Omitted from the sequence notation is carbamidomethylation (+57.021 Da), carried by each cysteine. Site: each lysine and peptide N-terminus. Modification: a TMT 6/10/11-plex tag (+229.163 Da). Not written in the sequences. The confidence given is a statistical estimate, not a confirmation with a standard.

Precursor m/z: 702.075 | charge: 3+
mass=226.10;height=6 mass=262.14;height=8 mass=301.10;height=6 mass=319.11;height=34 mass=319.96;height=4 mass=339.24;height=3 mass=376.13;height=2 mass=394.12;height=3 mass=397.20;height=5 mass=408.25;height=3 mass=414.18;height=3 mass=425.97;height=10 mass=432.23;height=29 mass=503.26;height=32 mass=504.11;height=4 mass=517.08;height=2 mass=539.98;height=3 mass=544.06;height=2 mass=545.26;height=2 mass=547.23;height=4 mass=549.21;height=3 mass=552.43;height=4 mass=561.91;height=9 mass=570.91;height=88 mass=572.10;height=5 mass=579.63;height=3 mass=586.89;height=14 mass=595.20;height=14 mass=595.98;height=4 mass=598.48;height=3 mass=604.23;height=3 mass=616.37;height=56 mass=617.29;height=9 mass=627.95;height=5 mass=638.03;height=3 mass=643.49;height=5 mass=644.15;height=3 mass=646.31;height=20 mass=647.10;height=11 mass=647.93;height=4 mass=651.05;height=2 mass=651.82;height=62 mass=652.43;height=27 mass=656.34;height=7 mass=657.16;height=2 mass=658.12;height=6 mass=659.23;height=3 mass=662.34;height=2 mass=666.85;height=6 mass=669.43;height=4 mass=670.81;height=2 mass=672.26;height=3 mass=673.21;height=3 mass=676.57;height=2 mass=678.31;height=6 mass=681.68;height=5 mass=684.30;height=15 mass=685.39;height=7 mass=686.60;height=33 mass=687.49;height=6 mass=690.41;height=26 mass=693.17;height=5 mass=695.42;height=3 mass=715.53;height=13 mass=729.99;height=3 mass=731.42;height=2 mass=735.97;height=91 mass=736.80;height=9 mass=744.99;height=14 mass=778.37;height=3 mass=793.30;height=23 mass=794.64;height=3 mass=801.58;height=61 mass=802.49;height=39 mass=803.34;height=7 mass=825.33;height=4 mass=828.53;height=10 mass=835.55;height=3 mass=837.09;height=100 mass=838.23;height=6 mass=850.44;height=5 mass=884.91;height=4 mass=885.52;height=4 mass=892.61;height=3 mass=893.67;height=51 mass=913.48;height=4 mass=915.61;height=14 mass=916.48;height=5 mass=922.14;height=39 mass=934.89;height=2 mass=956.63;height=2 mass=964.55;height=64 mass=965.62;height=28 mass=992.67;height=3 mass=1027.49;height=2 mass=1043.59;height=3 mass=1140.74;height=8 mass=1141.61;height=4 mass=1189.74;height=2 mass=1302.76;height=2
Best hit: GIFVFGNPQLSVIALGSR
Reliability: 0.99
Mods: only the fixed ones
Formula: C95[13C]4H159N24[15N]O25
Calculated monoisotopic mass: 2103.2043 Da
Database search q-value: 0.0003
Protein match: Sphingosine-1-phosphate lyase 1 (SGPL1, O95470)
Location: 439-456
Observed mass: 2103.203 Da
Order taken from the database: G1-F3, P8-Q9, S17-R18
Fragment matches:
y(2)+ 262.14
y(3)-H2O+ 301.10
y(3)+ 319.11
b(6)++ 425.97
y(4)+ 432.23
y(5)+ 503.26
y(5)+ 13C 504.11
b(3)+ 547.23
y(11)-H2O++ 561.91
y(11)++ 570.91
b(9)++ 595.20
y(6)+ 616.37
y(6)+ 13C 617.29
y(12)++ 627.95
b(4)+ 646.31
b(10)++ 651.82
y(13)++ 656.34
b(11)-H2O++ 686.60
y(7)+ 715.53
y(14)++ 729.99
b(12)-H2O++ 735.97
b(12)++ 744.99
b(13)++ 801.58
y(8)+ 802.49
y(8)+ 13C 803.34
b(14)++ 837.09
b(6)+ 850.44
b(15)++ 893.67
y(9)+ 915.61
y(9)+ 13C 916.48
b(16)++ 922.14
b(7)+ 964.55
y(11)+ 1140.74
y(11)+ 13C 1141.61
b(9)+ 1189.74
b(10)+ 1302.76

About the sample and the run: The origin of the sample is Homo sapiens. Conditions of this sample: strain: SH-SY5Y; material: cell lysate; extract: streptavidin enrichment of probe-labelled proteins. Digestion was done with trypsin. Note that the data were acquired on Orbitrap Fusion Lumos with CID fragmentation. Fragments were measured at unit resolution, so match them within 0.5 m/z.